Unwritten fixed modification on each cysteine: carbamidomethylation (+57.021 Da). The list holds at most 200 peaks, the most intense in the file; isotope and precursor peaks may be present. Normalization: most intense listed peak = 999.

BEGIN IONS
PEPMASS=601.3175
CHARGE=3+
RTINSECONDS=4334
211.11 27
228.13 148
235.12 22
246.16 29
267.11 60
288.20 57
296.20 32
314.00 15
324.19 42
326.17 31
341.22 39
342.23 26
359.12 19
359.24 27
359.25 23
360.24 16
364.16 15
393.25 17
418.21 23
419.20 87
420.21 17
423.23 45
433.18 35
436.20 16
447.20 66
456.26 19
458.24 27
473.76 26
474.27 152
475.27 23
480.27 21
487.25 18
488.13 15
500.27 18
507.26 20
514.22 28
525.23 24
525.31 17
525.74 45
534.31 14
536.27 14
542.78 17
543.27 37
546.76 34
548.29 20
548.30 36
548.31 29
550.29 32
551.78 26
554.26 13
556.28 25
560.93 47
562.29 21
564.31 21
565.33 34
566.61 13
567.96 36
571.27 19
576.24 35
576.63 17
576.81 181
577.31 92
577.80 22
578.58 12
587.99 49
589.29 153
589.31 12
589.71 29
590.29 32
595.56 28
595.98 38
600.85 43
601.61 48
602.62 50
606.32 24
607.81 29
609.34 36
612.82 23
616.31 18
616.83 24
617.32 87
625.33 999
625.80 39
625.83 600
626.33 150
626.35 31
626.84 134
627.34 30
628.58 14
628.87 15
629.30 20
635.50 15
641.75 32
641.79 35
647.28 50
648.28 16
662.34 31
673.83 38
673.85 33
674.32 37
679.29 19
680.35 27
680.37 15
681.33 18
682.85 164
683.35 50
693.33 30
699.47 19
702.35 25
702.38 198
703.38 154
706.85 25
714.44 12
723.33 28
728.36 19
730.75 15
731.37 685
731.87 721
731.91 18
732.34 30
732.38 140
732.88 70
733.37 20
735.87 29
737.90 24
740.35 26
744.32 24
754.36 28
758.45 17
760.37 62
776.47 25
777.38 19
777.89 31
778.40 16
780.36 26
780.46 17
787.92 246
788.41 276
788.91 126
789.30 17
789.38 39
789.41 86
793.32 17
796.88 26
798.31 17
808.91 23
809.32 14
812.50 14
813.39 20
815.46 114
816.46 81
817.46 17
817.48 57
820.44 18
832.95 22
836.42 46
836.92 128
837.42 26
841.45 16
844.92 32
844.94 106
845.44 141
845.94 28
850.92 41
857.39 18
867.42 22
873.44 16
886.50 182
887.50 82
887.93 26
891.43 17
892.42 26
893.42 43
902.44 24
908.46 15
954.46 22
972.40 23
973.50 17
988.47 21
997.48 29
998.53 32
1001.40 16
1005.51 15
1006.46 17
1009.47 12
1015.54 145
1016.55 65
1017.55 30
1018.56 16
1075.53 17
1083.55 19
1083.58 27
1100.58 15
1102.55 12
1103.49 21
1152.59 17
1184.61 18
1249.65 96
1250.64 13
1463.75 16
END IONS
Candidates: {"LNLPDPHEALIDDLAR": 0.99}
Mods: none
Monoisotopic mass: 1800.9370 Da
Matched intensity: 65%
Cleavages seen: 14 of 15
Matched peaks:
211.11	b(2)-NH3
228.13	b(2)
235.12	int(PH)
246.16	y(2)
267.11	int(HE)
324.19	b(3)-NH3
326.17	int(LPD)
341.22	b(3)
359.24	y(3)
364.16	int(PHE)
456.26	y(4)-H2O
474.27	y(4)
475.27	y(4) iso1
536.27	b(5)-NH3
548.29	int(PHEAL)
576.24	int(PDPHE)
576.81	y(10)++
577.31	y(10)++ iso1
589.29	y(5)
590.29	y(5) iso1
616.83	y(11)-NH3++
625.33	y(11)++
625.83	y(11)++ iso1
626.33	y(11)++ iso2
626.84	y(11)++ iso3
647.28	int(PDPHEA)
648.28	int(PDPHEA) iso1
673.83	y(12)-H2O++
674.32	y(12)-NH3++
682.85	y(12)++
683.35	y(12)++ iso1
702.38	y(6)
703.38	y(6) iso1
731.37	y(13)++
731.87	y(13)++ iso1
732.38	y(13)++ iso2
732.88	y(13)++ iso3
787.92	y(14)++
788.41	y(14)++ iso1
788.91	y(14)++ iso2
789.41	y(14)++ iso3
815.46	y(7)
836.42	y(15)-NH3++
844.94	y(15)++
845.44	y(15)++ iso1
845.94	y(15)++ iso2
886.50	y(8)
887.50	y(8) iso1
998.53	y(9)-NH3
1015.54	y(9)
1016.55	y(9) iso1
1017.55	y(9) iso2
1018.56	y(9) iso3
1083.55	b(10)-NH3
1100.58	b(10)
1152.59	y(10)
1249.65	y(11)

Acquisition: Sampled organism(s): Adineta vaga. The digest was prepared with trypsin. Measured on timsTOF Pro.